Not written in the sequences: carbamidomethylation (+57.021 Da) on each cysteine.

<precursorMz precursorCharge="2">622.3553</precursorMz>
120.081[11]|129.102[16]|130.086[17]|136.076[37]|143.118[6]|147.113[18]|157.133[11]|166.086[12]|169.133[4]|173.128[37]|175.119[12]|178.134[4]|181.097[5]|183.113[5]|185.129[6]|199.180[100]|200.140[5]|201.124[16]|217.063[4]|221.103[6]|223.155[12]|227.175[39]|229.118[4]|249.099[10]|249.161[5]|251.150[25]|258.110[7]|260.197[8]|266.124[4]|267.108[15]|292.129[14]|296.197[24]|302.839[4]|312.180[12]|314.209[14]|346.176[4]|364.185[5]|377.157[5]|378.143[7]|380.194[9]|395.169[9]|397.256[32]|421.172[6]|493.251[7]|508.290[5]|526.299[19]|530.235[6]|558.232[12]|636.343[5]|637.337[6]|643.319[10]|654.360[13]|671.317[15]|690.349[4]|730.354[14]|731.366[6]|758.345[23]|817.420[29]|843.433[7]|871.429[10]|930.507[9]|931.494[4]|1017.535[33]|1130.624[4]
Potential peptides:
* LLSLYQEHIK (99%)
PTMs: none | Calculated monoisotopic mass: 1242.6972 Da | Matched intensity: 73% | Bond coverage: 9 of 9 | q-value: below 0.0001 | Source protein: Xaa-Pro dipeptidase (pepQ, B4EWE3) | Location: 4-13 | Taxon: Proteus mirabilis
Marked peaks:
129.10 y1-H2O
130.09 y1-NH3
136.08 imm. Y
147.11 y1
173.13 int(LS-CO)
183.11 int(LS-H2O)
199.18 a2
201.12 int(LS)
223.16 int(HI-CO)
227.18 b2
249.10 int(EH-H2O)
251.15 int(HI)
258.11 int(QE)
260.20 y2
267.11 int(EH)
292.13 int(YQ)
296.20 b3-H2O
314.21 b3
346.18 int(SLY-H2O)
364.19 int(SLY)
377.16 int(QEH-H2O)
380.19 int(EHI)
395.17 int(QEH)
397.26 y3
421.17 int(YQE)
508.29 y4-H2O
526.30 y4
558.23 int(YQEH)
636.34 y5-H2O
637.34 y5-NH3
654.36 y5
817.42 y6
930.51 y7
1017.54 y8
1130.62 y9

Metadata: The study's record names Candida albicans and Proteus mirabilis HI4320. Experimental condition: strain: HI4320; medium: KBM cell culture medium; treatment: none (unconditioned medium); time: 5 h. The proteins underwent trypsin digestion. Measurements were performed with Q Exactive HF as the instrument.